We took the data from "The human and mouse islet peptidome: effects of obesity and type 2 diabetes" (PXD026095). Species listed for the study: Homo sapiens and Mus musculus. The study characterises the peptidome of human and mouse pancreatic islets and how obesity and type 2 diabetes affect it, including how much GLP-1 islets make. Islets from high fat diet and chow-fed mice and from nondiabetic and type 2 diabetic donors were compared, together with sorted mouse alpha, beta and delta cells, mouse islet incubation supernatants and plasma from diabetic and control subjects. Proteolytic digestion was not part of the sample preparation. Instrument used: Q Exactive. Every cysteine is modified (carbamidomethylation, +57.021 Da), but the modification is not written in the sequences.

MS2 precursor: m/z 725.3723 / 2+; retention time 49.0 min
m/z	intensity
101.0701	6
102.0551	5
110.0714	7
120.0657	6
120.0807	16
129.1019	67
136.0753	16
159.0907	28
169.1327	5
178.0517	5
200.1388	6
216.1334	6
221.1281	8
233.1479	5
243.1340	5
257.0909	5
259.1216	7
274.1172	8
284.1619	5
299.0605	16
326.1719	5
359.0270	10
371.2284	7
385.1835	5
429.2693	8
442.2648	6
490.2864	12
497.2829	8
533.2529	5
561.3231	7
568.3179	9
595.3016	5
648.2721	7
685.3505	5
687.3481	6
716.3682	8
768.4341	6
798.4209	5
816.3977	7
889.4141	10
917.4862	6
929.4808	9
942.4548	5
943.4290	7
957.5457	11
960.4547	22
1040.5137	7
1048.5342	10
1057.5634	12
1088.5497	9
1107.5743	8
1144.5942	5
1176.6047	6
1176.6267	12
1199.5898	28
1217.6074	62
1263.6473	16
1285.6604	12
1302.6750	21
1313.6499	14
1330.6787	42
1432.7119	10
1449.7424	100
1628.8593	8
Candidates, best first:
1. WSKMDQLAKELT - 0.99
Mods: none
From protein: Chromogranin-A (CHGA, P10645)
Organism: Homo sapiens
Precursor neutral mass: 1448.730 Da
Order taken from the database: Q6-L7
Peak labels:
mz,ion
101.07,immonium Q
102.06,y1-H2O
120.07,y1
159.09,immonium W
200.14,int(AK)
216.13,int(SK)
233.15,y2
243.13,int(EL)
274.12,b2
371.23,int(KEL)
385.18,b3-NH3
442.26,int(LAKE)
490.29,y4
533.25,b4
561.32,y5
648.27,b5
716.37,parent-H2O(2+)
889.41,b7
917.49,y8
942.45,b8-H2O
943.43,b8-NH3
960.45,b8
1048.53,y9
1088.55,b9
1176.63,y10
1199.59,b10-H2O
1217.61,b10
1263.65,y11
1302.68,a11
1313.65,b11-NH3
1330.68,b11
1449.74,parent